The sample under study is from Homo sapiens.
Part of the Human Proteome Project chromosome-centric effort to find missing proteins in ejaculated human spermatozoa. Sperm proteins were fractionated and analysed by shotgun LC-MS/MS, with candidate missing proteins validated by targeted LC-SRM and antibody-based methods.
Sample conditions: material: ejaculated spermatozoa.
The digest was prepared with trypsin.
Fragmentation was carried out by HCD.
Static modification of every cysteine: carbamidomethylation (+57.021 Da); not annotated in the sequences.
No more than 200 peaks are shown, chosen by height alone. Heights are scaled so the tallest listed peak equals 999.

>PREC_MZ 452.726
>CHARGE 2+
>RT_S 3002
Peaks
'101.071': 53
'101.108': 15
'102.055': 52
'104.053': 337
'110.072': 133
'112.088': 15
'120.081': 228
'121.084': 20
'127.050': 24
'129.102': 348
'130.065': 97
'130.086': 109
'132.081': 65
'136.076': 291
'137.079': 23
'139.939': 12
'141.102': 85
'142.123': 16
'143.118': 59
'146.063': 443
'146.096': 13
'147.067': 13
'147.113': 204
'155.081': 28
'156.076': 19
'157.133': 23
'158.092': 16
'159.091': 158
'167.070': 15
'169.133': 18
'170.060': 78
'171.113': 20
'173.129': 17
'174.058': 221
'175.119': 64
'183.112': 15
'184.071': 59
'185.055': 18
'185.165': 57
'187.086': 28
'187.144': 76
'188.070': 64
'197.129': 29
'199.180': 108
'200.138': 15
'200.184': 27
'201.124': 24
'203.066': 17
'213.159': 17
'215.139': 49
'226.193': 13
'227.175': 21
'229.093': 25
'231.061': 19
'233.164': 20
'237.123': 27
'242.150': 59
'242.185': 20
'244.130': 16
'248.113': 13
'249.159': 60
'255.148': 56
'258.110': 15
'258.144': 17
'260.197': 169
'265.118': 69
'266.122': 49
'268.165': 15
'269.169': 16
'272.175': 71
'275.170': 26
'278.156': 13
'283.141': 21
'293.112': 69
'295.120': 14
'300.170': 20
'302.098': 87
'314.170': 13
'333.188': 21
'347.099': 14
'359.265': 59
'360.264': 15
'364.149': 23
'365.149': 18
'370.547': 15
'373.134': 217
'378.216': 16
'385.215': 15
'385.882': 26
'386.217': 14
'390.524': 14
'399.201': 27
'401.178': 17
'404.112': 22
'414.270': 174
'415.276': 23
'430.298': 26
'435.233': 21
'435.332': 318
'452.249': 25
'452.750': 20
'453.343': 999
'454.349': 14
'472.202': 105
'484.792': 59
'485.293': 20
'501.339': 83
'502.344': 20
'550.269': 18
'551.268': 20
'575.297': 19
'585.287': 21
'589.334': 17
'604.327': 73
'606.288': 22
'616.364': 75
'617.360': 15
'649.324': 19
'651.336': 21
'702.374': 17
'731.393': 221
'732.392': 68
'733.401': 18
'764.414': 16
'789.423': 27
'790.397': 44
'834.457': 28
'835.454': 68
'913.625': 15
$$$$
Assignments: y1 147.113, y2 260.197, y3 359.265, y4 430.298, y5 501.339, y6 616.364, y7 731.393, b1 174.058, b3 404.112, y1-H2O 129.102, y1-NH3 130.086, y2-H2O 242.185, y6-NH3++ 300.170, a1 146.063, AAV internal 242.150, DAA internal 258.110, DDA internal 302.098, DDAA internal 373.134, Imm-K 101.108, Imm-M 104.053, a1 13C 147.067, y5 13C 502.344, y7 13C 732.392, y7 13C2 733.401
Shortlist:
1. [Acetyl]-MDDAAVLK - 0.99
Formula: C38H65N9O14S; Theoretical neutral mass: 903.4372 Da; Matched intensity: 35%; From protein: Testis-specific serine/threonine-protein kinase 1 (TSSK1B, Q9BXA7); Protein positions: 1-8; Protein's organism: Homo sapiens; Precursor neutral mass: 903.437 Da; Stretches of unproven order: none